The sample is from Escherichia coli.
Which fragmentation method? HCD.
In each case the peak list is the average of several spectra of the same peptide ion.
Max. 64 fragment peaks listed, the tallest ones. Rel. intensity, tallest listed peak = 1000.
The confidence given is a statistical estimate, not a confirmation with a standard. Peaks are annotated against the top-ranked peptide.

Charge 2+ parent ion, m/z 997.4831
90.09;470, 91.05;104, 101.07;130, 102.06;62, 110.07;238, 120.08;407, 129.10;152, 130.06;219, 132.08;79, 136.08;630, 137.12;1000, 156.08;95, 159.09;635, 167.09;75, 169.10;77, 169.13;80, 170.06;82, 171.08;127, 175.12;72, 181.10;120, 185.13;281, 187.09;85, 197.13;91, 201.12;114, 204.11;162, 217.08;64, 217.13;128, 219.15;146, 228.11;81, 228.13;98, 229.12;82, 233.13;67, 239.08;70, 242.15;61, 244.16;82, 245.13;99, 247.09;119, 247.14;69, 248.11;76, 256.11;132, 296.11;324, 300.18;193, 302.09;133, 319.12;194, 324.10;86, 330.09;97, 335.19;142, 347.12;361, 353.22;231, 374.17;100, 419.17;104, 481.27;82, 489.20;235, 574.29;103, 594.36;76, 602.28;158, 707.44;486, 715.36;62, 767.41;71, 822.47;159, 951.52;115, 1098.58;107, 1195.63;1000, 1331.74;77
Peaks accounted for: 347.12 [b2], 319.12 [a2], 101.07 [immonium Q], 102.06 [immonium E], 120.08 [immonium F], 136.08 [immonium Y], 159.09 [immonium W]
Best match: WC(cam)YK(cam)PFED(cam)LIQPAR(cam)
Reliability: 0.25
Competing matches: WC(cam)YK(cam)PFE(cam)DLIQPAR(cam) [0.25]; WC(cam)YKPFE(cam)D(cam)LIQPAR(cam) [0.05]